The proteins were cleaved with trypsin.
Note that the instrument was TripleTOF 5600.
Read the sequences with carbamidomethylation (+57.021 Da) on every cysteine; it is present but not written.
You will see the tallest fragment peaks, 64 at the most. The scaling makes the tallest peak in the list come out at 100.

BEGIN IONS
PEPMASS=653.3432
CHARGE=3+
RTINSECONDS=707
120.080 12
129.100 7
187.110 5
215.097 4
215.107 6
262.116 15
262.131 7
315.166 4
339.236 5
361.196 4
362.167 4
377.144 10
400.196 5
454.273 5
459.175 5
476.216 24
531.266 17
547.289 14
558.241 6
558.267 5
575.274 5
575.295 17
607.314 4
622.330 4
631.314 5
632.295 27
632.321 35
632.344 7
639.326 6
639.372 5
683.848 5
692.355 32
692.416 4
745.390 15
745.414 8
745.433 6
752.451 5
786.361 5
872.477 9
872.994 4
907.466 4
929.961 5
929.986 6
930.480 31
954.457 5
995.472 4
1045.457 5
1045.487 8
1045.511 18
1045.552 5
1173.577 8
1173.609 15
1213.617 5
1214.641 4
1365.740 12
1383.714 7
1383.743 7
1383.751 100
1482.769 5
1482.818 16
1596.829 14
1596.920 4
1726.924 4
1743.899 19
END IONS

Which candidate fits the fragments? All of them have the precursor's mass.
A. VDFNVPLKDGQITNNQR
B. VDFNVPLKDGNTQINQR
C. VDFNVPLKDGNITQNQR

Chosen: A (VDFNVPLKDGQITNNQR). Ion types: b and y; matched: 18 for A, 13 for B and 13 for C.

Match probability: 99%
Marked peaks: y_4 = 531.266, y_5 = 632.321, y_6 = 745.390, y_8 = 930.480, y_9 = 1045.511, y_10 = 1173.609, y_12 = 1383.743, y_13 = 1482.818, y_14 = 1596.829, y_15 = 1743.899, y_15++ = 872.477, y_16++ = 929.986, b_2 = 215.107, b_3 = 362.167, b_4 = 476.216, b_5 = 575.274, b_11 = 1213.617, b_11++ = 607.314, y_3-NH3 = 400.196, y_12-H2O = 1365.740, y_12-NH3++ = 683.848, a_2 = 187.110, a_5 = 547.289, int DFN = 377.144, imm. F = 120.080